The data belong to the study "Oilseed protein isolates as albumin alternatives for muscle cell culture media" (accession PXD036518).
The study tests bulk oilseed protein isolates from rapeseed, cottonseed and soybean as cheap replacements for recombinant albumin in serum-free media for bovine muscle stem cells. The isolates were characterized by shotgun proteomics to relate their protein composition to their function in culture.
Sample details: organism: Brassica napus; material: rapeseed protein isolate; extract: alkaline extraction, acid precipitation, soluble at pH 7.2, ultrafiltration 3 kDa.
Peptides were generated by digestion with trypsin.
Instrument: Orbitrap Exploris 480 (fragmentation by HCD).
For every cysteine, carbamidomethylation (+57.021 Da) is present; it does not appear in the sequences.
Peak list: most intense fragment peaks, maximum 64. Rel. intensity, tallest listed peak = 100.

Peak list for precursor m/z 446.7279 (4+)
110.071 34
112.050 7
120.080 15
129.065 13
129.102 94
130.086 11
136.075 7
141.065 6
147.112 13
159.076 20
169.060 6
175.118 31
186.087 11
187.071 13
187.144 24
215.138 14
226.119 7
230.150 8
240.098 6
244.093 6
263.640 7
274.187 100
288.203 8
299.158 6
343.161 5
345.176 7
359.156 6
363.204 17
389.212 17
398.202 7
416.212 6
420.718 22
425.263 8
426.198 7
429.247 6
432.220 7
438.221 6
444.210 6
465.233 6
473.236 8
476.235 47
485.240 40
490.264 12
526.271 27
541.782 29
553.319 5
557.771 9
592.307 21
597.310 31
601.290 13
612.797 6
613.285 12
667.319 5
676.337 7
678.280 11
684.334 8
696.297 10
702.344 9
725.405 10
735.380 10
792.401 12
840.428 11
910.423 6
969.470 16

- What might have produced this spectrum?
  TKDAGQTIEDKAHDVR - very strong

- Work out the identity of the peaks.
  274.187 y2, 476.235 y8-H2O++, 485.240 y8++, 110.071 Imm-H, 597.310 y5, 175.118 y1, 541.782 y9++, 526.271 y4, 187.144 internal TI-CO, 420.718 y7++, 592.307 y10++, 159.076 internal DA-CO, 389.212 y3, 363.204 y6++, 969.470 y8, 215.138 internal TI, 601.290 b6, 187.071 internal DA, 129.065 internal AG, 840.428 y7, 186.087 internal GQ, 725.405 y6, 702.344 b7, 230.150 b2, 473.236 b5, 684.334 b7-H2O, 263.640 y4++, 398.202 b4-H2O, 345.176 b3, 676.337 y12-NH3++, 244.093 internal DAG, 416.212 b4, 444.210 internal EDKA, 299.158 y5++, 343.161 b7-NH3++

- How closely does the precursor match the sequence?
  Since the calculated m/z is 446.7288, the error works out to -2.0 ppm.